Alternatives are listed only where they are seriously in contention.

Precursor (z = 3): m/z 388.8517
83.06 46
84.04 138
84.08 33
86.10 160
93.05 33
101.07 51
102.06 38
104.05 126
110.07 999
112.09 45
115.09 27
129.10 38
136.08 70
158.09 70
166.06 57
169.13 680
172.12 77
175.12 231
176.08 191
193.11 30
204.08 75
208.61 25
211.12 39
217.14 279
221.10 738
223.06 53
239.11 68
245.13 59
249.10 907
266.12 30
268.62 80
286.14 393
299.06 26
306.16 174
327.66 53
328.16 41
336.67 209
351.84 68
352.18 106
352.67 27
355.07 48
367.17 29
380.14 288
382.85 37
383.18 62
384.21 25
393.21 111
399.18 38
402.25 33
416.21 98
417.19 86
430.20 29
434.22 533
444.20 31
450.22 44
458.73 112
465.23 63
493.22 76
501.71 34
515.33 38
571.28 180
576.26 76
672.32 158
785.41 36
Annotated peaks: y1 +R = 175.12, y2 +M = 306.16, y3 +Q = 434.22, y4 +H = 571.28, y4++ = 286.14, y5 +T = 672.32, y5++ = 336.67, y6 +L = 785.41, y6++ = 393.21, y7++ +M = 458.73, y8+++ +H = 351.84, b2 +[Gln->pyro-Glu]-QH = 249.10, b3 +M = 380.14, b4 +L = 493.22, b7++ +THQ = 430.20, y1-NH3 = 158.09, y3-H2O = 416.21, y3-NH3 = 417.19, y5-H2O++ = 327.66, y5-NH3++ = 328.16, y6-H2O++ = 384.21, y7-NH3++ = 450.22, b5-H2O = 576.26, a1 = 84.04, a2 = 221.10, a4 = 465.23, precursor-H2O+++ = 382.85, precursor-NH3+++ = 383.18, internal TH-CO = 211.12, internal ML-CO = 217.14, internal TH = 239.11, internal ML = 245.13, internal HQ = 266.12, internal THQ = 367.17, imm(L/I) = 86.10, imm(Q) = 101.07, imm(M) = 104.05, imm(H) = 110.07, imm(R-NH3) = 112.09
Assignment: [Gln->pyro-Glu]-QHMLTHQMR (firm, 99%)
PTMs: cyclisation to pyroglutamate on the N-terminus
Calculated mass: 1163.5328 Da
Matched intensity: 78%
Source protein: Sal-like protein 1 (SALL1, Q9NSC2)
Protein positions: 1046-1054
Residues whose order the peaks leave open: none

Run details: The sample is from Homo sapiens. Protease used: trypsin. Tandem mass spectra were obtained by HCD.